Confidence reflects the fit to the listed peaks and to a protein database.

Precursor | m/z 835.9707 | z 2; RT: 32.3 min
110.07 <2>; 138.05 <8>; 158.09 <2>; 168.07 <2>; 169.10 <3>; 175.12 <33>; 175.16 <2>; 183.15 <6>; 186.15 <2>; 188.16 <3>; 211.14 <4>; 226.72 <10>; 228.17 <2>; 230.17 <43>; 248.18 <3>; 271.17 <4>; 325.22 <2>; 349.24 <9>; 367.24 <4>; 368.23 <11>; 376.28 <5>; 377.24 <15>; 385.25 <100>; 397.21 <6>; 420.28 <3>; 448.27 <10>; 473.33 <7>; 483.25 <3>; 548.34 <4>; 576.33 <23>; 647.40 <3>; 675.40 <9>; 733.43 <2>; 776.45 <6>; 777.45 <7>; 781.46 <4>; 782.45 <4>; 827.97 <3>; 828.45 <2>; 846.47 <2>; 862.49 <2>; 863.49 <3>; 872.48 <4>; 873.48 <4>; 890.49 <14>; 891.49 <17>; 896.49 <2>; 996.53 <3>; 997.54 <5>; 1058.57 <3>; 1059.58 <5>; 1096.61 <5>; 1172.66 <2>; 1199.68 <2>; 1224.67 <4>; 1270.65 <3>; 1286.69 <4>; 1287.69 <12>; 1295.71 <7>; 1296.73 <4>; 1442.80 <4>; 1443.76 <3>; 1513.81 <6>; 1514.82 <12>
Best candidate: [TMT6plex]-FAQVTNPAIDPLR (99%)
Modified residues: a TMT 6/10/11-plex tag on the N-terminus; Molecular formula: C73[13C]4H124N19[15N]O21; Mass error: -5.1 ppm; Matched intensity: 67%; Backbone bonds with an ion: 9 of 12
Peaks accounted for:
y1: 175.12
y3: 385.25
y7: 781.46
y9: 996.53
b1: 377.24
b2: 448.27
b3: 576.33
b4: 675.40
b5: 776.45
b6: 890.49
b8: 1058.57
b10: 1286.69
y1-NH3: 158.09
y2-NH3: 271.17
y3-H2O: 367.24
y3-NH3: 368.23
y4-NH3: 483.25
b6-H2O: 872.48
a1: 349.24
a2: 420.28
a3: 548.34
a4: 647.40
a6: 862.49
PA internal: 169.10
PL-CO internal: 183.15
PL internal: 211.14
PAID internal: 397.21
whole tag: 230.17

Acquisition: Material from Arabidopsis thaliana was analysed. Sample conditions: material: whole seedlings. Proteolytic enzyme: trypsin. MS instrument: Q Exactive | fragmentation: HCD.